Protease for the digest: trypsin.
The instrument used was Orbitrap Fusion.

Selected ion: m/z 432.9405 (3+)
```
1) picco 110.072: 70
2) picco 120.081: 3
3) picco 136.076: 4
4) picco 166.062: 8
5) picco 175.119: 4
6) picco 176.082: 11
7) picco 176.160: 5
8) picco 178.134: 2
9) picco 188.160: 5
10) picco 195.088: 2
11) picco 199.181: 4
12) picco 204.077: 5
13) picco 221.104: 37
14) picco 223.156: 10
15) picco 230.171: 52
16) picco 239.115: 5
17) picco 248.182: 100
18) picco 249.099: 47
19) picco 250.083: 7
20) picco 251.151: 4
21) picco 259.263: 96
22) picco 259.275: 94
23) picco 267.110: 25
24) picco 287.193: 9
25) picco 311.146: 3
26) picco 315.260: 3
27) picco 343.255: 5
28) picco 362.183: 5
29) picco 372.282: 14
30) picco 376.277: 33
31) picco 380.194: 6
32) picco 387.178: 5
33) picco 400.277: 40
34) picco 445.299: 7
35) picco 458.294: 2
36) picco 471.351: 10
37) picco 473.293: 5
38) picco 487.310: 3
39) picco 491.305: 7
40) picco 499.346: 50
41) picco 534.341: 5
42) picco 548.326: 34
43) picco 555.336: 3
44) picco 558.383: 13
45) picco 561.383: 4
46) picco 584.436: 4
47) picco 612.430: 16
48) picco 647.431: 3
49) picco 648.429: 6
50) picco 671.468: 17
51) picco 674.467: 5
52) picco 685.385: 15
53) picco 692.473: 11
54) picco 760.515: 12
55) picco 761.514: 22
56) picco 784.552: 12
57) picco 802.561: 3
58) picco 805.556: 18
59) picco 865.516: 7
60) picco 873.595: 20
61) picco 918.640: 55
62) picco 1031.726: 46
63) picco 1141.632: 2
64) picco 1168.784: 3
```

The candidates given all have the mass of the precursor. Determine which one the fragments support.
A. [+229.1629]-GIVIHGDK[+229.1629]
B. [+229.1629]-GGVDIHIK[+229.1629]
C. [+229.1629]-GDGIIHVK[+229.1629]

A. How many b and y ions does each candidate match? 8 for A, 2 for B and 2 for C.

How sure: 0.99
Matched peaks: [(110.072, "immonium H"), (230.171, "intact tag"), (499.346, "b3"), (400.277, "b2"), (548.326, "y3"), (376.277, "y1"), (612.430, "b4"), (685.385, "y4"), (372.282, "a2"), (471.351, "a3"), (287.193, "b1"), (491.305, "y2"), (473.293, "y2-H2O"), (584.436, "a4")]